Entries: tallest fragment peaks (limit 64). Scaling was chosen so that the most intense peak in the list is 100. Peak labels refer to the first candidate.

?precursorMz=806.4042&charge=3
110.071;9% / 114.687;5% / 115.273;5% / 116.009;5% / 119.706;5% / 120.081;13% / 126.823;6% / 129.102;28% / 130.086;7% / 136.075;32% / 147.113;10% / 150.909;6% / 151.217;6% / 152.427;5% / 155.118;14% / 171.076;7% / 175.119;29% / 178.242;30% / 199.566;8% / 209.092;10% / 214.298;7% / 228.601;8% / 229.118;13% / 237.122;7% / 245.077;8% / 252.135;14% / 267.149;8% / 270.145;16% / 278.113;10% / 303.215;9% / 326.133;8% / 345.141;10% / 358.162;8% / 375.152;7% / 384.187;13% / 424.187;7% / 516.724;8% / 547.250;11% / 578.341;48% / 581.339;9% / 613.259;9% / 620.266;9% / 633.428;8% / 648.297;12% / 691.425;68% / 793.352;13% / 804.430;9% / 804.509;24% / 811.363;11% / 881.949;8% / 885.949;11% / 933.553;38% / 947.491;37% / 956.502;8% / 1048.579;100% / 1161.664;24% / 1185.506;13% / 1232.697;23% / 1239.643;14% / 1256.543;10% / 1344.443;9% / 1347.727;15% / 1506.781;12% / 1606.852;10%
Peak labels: 1048.579 (y(8)) | 691.425 (y(5)) | 578.341 (y(4)) | 933.553 (y(7)) | 136.075 (Y immonium) | 175.119 (y(1)) | 804.509 (y(6)) | 1161.664 (y(9)) | 1232.697 (y(10)) | 270.145 (b(2)) | 1347.727 (y(11)) | 252.135 (b(2)-H2O) | 384.187 (b(3)) | 229.118 (internal ID) | 1185.506 (b(10)) | 793.352 (b(6)-H2O) | 120.081 (F immonium) | 648.297 (b(5)) | 811.363 (b(6)) | 547.250 (b(4)) | 1606.852 (y(14)) | 278.113 (internal NY) | 345.141 (internal GTDA) | 1256.543 (b(11)) | 581.339 (y(9)^2+) | 303.215 (y(2)) | 620.266 (b(11)-NH3^2+) | 245.077 (internal DE) | 358.162 (internal IDE) | 375.152 (internal TGTD)
Hits:
1. (+26)-DKNYTYTGTDAIDEIIFQKR | 90%
PTMs: an acetaldehyde adduct on the N-terminus
Error: -0.1 ppm
Explained intensity: 65%
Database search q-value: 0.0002
Order not shown by the fragments: D1-K2, T7-T9, F17-Q18

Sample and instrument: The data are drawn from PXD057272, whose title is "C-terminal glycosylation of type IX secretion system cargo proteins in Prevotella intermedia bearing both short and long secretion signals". This sample is of Prevotella intermedia ATCC 25611 = DSM 20706 origin. The peptides result from digestion with trypsin. The experiment used Orbitrap Fusion Lumos as its mass spectrometer.